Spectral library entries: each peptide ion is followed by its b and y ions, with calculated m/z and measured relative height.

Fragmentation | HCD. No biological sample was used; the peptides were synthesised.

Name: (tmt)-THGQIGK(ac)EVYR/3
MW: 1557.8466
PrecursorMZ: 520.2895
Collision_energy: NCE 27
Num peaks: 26
175.119 5 y1
234.642 5 b2^2
263.153 4 b3^2
327.182 100 b4^2
331.218 2 b1
338.182 8 y2
368.703 4 y5^2
383.724 27 b5^2
397.214 5 y6^2
412.235 10 b6^2
437.251 10 y3
453.756 10 y7^2
468.277 11 b2
497.288 13 b7^2
517.785 1 y8^2
525.298 10 b3
546.296 2 y9^2
561.809 12 b8^2
566.293 20 y4
611.343 4 b9^2
653.357 14 b4
736.399 7 y5
766.441 3 b5
793.420 38 y6
823.462 1 b6
906.504 12 y7

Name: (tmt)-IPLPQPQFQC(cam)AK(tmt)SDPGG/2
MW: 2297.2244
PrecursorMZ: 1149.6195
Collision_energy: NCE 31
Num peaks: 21
230.114 2 y3
343.254 55 b1
440.307 5 b2
553.391 28 b3
760.872 15 y12^2
778.502 14 b5
789.430 3 y6
860.468 2 y7
873.428 29 y14^2
929.970 2 y15^2
934.037 8 b12^2
977.553 5 b13^2
978.496 42 y16^2
1003.614 1 b7
1020.498 5 y8
1035.066 100 b14^2
1112.103 1 b16^2
1295.625 4 y10
1520.736 19 y12
1745.848 11 y14
1955.985 7 y16

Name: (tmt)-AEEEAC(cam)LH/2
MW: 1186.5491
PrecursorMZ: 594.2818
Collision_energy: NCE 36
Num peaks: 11
156.077 100 y1
269.161 14 y2
301.207 7 b1
429.191 3 y3
430.250 8 b2
500.229 2 y4
559.292 18 b3
688.335 55 b4
759.372 58 b5
919.403 80 b6
1032.487 21 b7

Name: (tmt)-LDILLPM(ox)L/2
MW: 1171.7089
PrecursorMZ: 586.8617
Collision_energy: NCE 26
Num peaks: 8
279.137 4 y2
376.190 93 y3
458.281 3 b2
489.274 3 y4
571.365 4 b3
684.449 27 b4
797.533 100 b5
1041.622 1 b7

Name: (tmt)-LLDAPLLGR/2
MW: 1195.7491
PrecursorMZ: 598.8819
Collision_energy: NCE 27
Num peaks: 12
175.119 8 y1
343.254 14 b1
456.338 8 b2
555.361 6 y5
571.365 94 b3
626.398 100 y6
642.402 10 b4
741.425 9 y7
852.539 15 b6
854.509 16 y8
965.623 6 b7
1022.645 8 b8

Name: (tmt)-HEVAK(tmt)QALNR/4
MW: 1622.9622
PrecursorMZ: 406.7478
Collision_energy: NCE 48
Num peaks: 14
175.119 47 y1
184.118 23 b1^2
248.639 15 b2^2
289.162 11 y2
298.174 3 b3^2
367.229 100 b1
473.283 12 y4
479.803 5 y6^2
496.272 52 b2
512.321 4 b5^2
515.322 6 y7^2
595.340 5 b3
601.342 5 y5
666.377 2 b4

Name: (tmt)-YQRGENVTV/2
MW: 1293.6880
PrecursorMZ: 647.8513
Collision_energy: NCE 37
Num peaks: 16
118.086 9 y1
219.134 59 y2
367.711 4 b4^2
393.234 19 b1
432.232 47 b5^2
489.254 100 b6^2
521.292 16 b2
538.788 45 b7^2
589.312 55 b8^2
618.309 4 y6
677.393 5 b3
774.410 5 y7
863.457 7 b5
902.469 12 y8
977.500 26 b6
1076.569 11 b7

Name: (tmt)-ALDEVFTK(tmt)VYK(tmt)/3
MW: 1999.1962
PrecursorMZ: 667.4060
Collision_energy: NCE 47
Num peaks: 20
301.207 79 b1
376.276 49 y1
414.291 27 b2
498.336 3 y4^2
529.318 100 b3
539.339 54 y2
548.860 5 y5^2
622.394 5 y6^2
638.407 25 y3
658.361 81 b4
671.929 3 y7^2
681.905 5 b8^2
731.440 2 b9^2
736.450 3 y8^2
757.429 36 b5
904.498 19 b6
995.665 3 y4
1005.545 8 b7
1096.713 4 y5
1243.781 2 y6

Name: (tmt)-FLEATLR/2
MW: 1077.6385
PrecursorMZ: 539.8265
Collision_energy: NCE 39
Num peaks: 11
175.119 100 y1
288.203 8 y2
377.239 35 b1
389.251 4 y3
460.288 44 y4
490.323 23 b2
589.330 13 y5
619.365 57 b3
690.402 48 b4
702.414 24 y6
791.450 49 b5

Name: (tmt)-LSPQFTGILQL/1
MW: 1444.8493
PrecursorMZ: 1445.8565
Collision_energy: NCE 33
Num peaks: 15
260.160 4 y2
343.254 43 b1
373.245 3 y3
430.286 100 b2
527.339 2 b3
655.398 54 b4
791.466 2 y7
802.466 57 b5
903.514 50 b6
960.535 77 b7
1016.578 15 y9
1073.619 83 b8
1103.609 4 y10
1186.703 51 b9
1314.762 27 b10

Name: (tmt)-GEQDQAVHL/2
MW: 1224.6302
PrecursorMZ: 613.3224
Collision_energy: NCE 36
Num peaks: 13
269.161 50 y2
287.192 2 b1
368.229 3 y3
416.234 7 b2
439.266 1 y4
544.293 11 b3
547.775 3 b8^2
567.325 1 y5
659.320 41 b4
787.378 49 b5
858.415 100 b6
939.453 1 y8
957.484 51 b7

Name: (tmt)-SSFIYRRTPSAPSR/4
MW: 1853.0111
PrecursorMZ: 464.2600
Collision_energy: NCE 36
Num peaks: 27
175.119 33 y1
180.106 21 y3^2
262.151 15 y2
307.666 4 y6^2
317.202 4 b1
359.204 74 y3
380.556 14 b7^3
397.551 3 y10^3
404.234 41 b2
430.241 26 y4
435.246 3 y11^3
436.241 6 y8^2
475.600 8 b10^3
484.269 3 y12^3
492.279 4 b6^2
499.279 19 b11^3
513.279 5 y13^3
517.273 25 y5
531.630 6 b12^3
551.303 100 b3
560.640 23 b13^3
614.326 27 y6
652.365 2 y11^2
664.387 12 b4
712.896 3 b10^2
715.373 5 y7
725.899 12 y12^2